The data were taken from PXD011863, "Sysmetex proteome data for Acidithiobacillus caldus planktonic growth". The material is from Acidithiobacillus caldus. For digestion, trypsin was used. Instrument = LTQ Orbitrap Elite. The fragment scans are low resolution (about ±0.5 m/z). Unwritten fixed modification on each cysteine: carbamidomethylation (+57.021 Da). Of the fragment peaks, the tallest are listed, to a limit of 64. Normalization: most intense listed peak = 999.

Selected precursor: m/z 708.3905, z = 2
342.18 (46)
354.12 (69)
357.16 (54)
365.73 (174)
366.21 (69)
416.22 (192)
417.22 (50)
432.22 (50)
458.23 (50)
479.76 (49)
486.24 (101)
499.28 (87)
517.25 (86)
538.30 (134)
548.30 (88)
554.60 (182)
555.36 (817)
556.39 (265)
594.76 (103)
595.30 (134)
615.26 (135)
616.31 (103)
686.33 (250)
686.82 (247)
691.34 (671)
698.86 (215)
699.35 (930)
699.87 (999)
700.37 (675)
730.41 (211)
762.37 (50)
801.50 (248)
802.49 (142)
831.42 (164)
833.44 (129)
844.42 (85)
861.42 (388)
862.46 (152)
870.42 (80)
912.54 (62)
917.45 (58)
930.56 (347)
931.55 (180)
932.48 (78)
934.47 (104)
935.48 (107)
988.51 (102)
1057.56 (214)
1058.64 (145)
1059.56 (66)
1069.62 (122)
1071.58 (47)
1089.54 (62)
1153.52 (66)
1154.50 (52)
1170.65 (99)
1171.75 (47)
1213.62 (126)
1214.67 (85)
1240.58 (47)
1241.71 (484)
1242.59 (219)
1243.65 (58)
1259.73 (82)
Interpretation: SGGQREFVPVLAR 0.99
Formula: C62H102N20O18 | Calculated monoisotopic mass: 1414.7681 Da | Mass error: -1.2 ppm | Explained intensity: 50% | Measured neutral mass: 1414.766 Da | Order taken from the database: S1-G3, Q4-R5
Assignments:
* 342.18 = y3-NH3
* 479.76 = b9++
* 486.24 = b5
* 538.30 = y5-NH3
* 555.36 = y5
* 556.39 = y5 iso1
* 615.26 = b6
* 699.87 = prec-H2O++
* 762.37 = b7
* 801.50 = y7
* 802.49 = y7 iso1
* 833.44 = a8
* 844.42 = b8-NH3
* 861.42 = b8
* 862.46 = b8 iso1
* 912.54 = y8-H2O
* 930.56 = y8
* 931.55 = y8 iso1
* 1057.56 = b10
* 1058.64 = b10 iso1
* 1069.62 = y9-NH3
* 1153.52 = b11-NH3
* 1154.50 = b11-NH3 iso1
* 1170.65 = b11
* 1171.75 = b11 iso1
* 1214.67 = y10
* 1241.71 = b12
* 1242.59 = b12 iso1